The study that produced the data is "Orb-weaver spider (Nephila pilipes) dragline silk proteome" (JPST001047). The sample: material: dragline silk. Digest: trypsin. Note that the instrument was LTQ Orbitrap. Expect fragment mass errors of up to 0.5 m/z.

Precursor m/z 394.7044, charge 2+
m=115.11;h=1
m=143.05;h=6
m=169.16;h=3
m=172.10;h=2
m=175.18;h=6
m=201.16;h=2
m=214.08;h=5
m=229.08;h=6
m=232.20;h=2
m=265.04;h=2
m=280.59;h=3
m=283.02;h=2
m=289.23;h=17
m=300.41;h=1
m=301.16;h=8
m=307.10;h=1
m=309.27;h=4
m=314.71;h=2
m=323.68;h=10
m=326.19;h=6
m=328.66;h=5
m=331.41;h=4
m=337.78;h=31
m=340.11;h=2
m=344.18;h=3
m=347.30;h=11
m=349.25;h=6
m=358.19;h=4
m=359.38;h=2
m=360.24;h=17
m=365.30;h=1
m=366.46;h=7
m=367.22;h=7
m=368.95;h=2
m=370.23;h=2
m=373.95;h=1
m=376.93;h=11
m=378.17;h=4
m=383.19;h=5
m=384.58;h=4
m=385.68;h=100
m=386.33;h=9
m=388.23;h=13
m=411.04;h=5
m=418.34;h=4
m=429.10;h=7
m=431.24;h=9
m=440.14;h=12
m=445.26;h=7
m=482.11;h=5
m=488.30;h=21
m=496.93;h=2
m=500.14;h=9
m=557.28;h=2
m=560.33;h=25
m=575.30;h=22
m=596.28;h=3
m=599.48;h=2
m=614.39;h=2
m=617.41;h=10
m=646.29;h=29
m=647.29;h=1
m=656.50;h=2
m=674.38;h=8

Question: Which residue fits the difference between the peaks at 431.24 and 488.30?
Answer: Gap: 57.06 | Match: glycine (G) | Residue mass: 57.02

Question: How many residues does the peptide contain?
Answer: It has 10 residues.

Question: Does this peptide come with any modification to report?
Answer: Nope.

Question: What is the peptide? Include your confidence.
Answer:
- AAASGAAGGR	0.99

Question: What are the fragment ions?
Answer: parent-H2O++ (385.68), y8 (646.29), y7 (575.30), y6 (488.30), y4 (360.24), y3 (289.23), y8++ (323.68), y5 (431.24), b7 (500.14), b4 (301.16), b2 (143.05), y1 (175.18), b3 (214.08), b5 (358.19), b9-H2O (596.28), b9 (614.39), y8 iso1 (647.29)